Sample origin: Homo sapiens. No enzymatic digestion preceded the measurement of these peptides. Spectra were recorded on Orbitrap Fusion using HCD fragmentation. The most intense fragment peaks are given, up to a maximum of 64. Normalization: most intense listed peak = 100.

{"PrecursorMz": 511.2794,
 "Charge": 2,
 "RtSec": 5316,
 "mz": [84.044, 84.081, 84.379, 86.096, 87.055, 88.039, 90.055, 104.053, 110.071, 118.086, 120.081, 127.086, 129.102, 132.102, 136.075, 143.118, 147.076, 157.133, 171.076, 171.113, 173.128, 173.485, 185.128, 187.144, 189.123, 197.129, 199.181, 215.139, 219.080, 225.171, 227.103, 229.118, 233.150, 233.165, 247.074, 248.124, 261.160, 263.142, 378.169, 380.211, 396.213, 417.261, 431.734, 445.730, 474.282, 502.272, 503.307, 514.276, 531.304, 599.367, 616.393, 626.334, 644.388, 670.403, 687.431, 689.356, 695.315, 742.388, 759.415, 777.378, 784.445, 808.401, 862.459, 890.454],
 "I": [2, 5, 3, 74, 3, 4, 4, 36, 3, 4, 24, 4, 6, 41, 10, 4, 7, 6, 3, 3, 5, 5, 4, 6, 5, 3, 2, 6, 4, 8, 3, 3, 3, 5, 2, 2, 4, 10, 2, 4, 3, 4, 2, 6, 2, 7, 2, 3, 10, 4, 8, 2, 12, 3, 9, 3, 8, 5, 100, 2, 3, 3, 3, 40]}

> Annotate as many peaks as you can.
132.10	y1
263.14	y2
378.17	y3
417.26	b3
474.28	b4
531.30	b5
644.39	b6
759.42	b7
380.21	b7(2+)
890.45	b8
445.73	b8(2+)
514.28	b5-NH3
742.39	b7-NH3
503.31	a5
616.39	a6
862.46	a8
502.27	precursor-H2O(2+)
143.12	int(GL-CO)
171.11	int(GL)
219.08	int(DM-CO)
229.12	int(LD)
233.17	int(IF-CO)
247.07	int(DM)
261.16	int(IF)
86.10	L/I immonium
88.04	D immonium
104.05	M immonium
120.08	F immonium

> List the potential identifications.
RIFGGLDML (very strong)

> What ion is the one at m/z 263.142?
m/z 263.142 is due to y2, that is, the last 2 residues (ML), charge 1+.

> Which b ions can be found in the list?
b3, b4, b5, b6, b7 and b8.

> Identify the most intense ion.
m/z 759.415 corresponds to b7, i.e. the first 7 residues (RIFGGLD), charge 1+.

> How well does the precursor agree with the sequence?
Calc. m/z 511.2786, error +1.6 ppm.